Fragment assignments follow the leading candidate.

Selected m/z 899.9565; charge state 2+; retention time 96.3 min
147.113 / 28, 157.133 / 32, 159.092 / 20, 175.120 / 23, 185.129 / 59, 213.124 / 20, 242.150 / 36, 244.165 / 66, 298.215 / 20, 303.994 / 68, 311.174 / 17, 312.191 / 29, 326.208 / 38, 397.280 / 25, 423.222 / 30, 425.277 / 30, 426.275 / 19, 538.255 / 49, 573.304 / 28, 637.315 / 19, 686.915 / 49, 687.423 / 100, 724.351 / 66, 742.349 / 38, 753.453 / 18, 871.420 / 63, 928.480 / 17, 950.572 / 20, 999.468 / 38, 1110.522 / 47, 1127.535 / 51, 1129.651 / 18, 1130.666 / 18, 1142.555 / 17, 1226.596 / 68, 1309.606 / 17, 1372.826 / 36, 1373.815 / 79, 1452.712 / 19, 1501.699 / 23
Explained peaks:
- y1, 147.113
- a2, 157.133
- b2, 185.129
- int(LQ), 242.150
- b3, 298.215
- y3, 423.222
- b4, 426.275
- y4, 538.255
- b5, 573.304
- y5, 637.315
- y6, 724.351
- y12-H2O²⁺, 742.349
- y7, 871.420
- b8, 928.480
- y8, 999.468
- y9-NH3, 1110.522
- y9, 1127.535
- y10, 1226.596
- y12, 1501.699
Peptide: ALLQM[+15.9949]VQQFSVDFEK
Reliability: firm
Modified residues: oxidation on M5 | Molecular formula: C81H127N19O25S | Intensity explained: 50% | Bonds covered: 12 of 14 | Observed mass: 1797.898 Da | Order not shown by the fragments: A1-L2, F13-E14

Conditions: The sample analysed here came from Danio rerio. Recorded for this sample: material: photoreceptor outer segments (retina); genotype: bbs1 knockout; time: adult, 5 months; extract: sucrose gradient enriched outer segments. The protease used was trypsin. The fragmentation method was HCD, and the measurements were made on Q Exactive HF.